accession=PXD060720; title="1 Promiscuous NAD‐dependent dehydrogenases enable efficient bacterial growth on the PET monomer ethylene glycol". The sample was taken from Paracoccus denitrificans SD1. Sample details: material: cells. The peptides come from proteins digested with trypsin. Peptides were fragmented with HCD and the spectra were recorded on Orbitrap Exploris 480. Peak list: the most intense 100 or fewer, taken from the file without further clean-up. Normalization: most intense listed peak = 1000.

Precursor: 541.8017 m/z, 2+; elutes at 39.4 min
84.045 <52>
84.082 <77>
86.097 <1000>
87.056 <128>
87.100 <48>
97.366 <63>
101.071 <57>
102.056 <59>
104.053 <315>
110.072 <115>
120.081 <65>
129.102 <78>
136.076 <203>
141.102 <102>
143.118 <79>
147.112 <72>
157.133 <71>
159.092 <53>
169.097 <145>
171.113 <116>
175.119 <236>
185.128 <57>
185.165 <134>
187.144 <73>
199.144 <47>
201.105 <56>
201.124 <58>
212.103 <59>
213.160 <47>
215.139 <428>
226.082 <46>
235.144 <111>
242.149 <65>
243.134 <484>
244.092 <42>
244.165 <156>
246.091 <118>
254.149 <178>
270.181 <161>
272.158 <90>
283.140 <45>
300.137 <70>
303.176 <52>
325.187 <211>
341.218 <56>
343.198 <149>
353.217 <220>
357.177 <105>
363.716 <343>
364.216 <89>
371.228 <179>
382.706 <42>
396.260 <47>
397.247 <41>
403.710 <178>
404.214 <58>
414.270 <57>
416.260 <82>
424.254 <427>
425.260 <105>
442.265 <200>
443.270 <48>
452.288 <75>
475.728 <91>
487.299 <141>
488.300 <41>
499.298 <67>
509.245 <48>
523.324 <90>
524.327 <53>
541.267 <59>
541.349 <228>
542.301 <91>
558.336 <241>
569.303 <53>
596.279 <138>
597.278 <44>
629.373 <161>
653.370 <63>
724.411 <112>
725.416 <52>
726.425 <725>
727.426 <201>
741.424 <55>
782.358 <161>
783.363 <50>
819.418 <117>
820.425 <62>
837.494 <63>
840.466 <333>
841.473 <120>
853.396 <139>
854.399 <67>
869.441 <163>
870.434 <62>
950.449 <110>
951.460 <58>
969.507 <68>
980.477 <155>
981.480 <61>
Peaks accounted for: {"84.045": "imm. E-H2O", "86.097": "imm. L/I", "87.056": "imm. N", "87.100": "imm. L/I iso1", "101.071": "imm. Q", "102.056": "imm. E", "175.119": "y1", "215.139": "a2", "243.134": "b2", "283.140": "internal NPA", "303.176": "y2", "357.177": "b3", "363.716": "y7++", "364.216": "y7++ iso1", "416.260": "y3", "424.254": "internal PAAAL", "425.260": "internal PAAAL iso1", "487.299": "y4", "488.300": "y4 iso1", "558.336": "y5", "629.373": "y6", "726.425": "y7", "727.426": "y7 iso1", "840.466": "y8", "841.473": "y8 iso1", "969.507": "y9"}
Best candidate: LENPAAALQR 0.99
Chemical formula: C46H79N15O15; Calculated monoisotopic mass: 1081.5880 Da; Precursor mass error: +0.8 ppm; Bond coverage: 9 of 9; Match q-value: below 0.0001; Protein: DNA repair protein RecN (Pden_4484, A1BAK4)
Further peaks fit a co-eluting peptide: MPAWSYGNR (2+), giving b3 300.137, y4 509.245, y5 596.279, y6 782.358, y7 853.396, y8 950.449